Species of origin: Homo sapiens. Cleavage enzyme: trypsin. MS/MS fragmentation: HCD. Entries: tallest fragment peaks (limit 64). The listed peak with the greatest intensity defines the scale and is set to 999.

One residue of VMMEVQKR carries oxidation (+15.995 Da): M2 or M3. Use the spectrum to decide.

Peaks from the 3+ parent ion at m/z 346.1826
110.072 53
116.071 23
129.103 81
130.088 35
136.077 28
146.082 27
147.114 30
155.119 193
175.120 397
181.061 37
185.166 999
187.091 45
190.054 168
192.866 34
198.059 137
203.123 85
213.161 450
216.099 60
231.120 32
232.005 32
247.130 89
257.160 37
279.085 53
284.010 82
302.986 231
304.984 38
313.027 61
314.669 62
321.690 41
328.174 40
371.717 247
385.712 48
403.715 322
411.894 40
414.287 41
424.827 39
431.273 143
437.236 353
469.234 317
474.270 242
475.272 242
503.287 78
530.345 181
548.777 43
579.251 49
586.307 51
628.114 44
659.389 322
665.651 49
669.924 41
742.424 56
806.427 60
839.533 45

M3 is the modified position, so the peptide reads VMM(+15.99)EVQKR. Ion(s) b2 at 231.120, y6²⁺ at 403.715 and y6 at 806.427: match for M3, no match for M2.

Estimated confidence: 0.99
Matched peaks: 175.120 [y1]; 431.273 [y3]; 530.345 [y4]; 659.389 [y5]; 806.427 [y6]; 403.715 [y6²⁺]; 469.234 [y7²⁺]; 231.120 [b2]; 257.160 [y4-NH3²⁺]; 321.690 [y5-NH3²⁺]; 742.424 [y6-CH4SO]; 371.717 [y6-CH4SO²⁺]; 437.236 [y7-CH4SO²⁺]; 203.123 [a2]